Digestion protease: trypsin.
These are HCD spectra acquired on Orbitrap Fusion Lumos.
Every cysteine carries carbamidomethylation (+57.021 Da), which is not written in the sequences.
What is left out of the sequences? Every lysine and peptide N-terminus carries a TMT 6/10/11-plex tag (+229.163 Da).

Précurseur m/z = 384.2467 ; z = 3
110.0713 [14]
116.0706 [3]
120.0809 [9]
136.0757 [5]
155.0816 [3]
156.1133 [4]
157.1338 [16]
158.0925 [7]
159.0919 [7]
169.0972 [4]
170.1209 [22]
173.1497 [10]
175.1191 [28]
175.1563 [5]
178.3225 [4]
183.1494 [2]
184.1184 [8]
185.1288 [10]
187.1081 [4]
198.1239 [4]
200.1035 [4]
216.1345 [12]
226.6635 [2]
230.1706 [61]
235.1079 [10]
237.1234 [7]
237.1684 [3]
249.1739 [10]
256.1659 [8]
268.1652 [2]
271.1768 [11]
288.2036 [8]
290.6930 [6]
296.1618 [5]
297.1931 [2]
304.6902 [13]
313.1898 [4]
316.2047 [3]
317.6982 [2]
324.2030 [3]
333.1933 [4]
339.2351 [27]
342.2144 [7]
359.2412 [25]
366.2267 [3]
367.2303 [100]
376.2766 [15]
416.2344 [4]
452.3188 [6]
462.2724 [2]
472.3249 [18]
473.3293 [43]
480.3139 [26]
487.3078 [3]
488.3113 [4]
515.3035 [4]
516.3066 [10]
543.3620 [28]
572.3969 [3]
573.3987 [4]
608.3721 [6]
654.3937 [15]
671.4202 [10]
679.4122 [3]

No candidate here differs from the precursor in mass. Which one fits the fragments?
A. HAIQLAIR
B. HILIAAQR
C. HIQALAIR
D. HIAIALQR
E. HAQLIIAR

C
For the b and y ions, the match counts are 7 for A, 5 for B, 12 for C, 6 for D and 6 for E.

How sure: almost certain, 99%
Labelled peaks: 367.23 = b1, 230.17 = intact tag, 175.12 = y1, 543.36 = y5, 339.24 = a1, 480.31 = b2, 359.24 = y3, 472.32 = y4, 157.13 = internal AL-CO, 654.39 = y6-NH3, 110.07 = imm. H, 304.69 = b3 2+, 271.18 = y2-NH3, 185.13 = internal AL, 671.42 = y6, 288.20 = y2, 184.12 = b1 2+, 256.17 = internal ALA, 158.09 = y1-NH3, 342.21 = y3-NH3, 452.32 = a2, 608.37 = b3, 313.19 = internal IQA, 200.10 = internal QA, 679.41 = b4